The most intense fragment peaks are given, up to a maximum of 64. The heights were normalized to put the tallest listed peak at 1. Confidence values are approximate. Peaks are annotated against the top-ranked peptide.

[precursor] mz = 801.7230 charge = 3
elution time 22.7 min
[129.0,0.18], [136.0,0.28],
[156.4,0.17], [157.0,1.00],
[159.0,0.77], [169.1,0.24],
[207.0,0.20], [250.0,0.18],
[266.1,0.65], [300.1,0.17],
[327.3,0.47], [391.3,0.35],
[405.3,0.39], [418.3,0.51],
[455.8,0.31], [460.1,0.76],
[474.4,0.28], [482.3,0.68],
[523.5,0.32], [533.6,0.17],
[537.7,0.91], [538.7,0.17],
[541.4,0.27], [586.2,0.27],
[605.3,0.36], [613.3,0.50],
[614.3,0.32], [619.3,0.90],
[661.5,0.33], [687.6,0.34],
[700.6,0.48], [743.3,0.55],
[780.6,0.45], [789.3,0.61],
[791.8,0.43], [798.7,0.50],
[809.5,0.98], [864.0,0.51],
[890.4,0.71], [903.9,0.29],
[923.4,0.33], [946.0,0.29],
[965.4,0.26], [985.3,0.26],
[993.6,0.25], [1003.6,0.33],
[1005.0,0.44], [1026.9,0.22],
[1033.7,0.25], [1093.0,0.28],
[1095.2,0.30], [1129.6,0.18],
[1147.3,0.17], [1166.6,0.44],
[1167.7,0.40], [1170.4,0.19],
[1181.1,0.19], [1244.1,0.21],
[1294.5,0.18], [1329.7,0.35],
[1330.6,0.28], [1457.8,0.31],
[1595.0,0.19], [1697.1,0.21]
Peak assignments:
* 157.0 = y1-H2O
* 809.5 = b7
* 537.7 = b9(2+)
* 619.3 = b10(2+)
* 890.4 = y9
* 789.3 = y8
* 418.3 = y4
* 613.3 = b5
* 1166.6 = y11
* 1167.7 = y11+i
* 405.3 = b7(2+)
* 1329.7 = y12
* 661.5 = y6
* 1003.6 = y10
* 1457.8 = y13
* 136.0 = imm Y
* 1330.6 = y12+i
* 993.6 = b17(2+)
Possible identities:
1) RMTSHPVHQYYLTGAQDGSVR (confidence 0.99)
Modifications: none; Formula: C103H159N33O32S; Error: -3.2 ppm; Bonds covered: 10 of 20; Protein's organism: Mus musculus; Observed mass: 2402.147 Da

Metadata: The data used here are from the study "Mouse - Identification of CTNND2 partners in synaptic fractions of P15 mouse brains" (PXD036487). Organism of origin: Mus musculus. Conditions of this sample: strain: Swiss; material: brain synaptic membrane fraction; time: postnatal day 15. Peptides were produced with trypsin as the protease. The peptide ions were fragmented by HCD; the mass spectrometer was Orbitrap Fusion. Fragment m/z values are accurate only to about 0.5.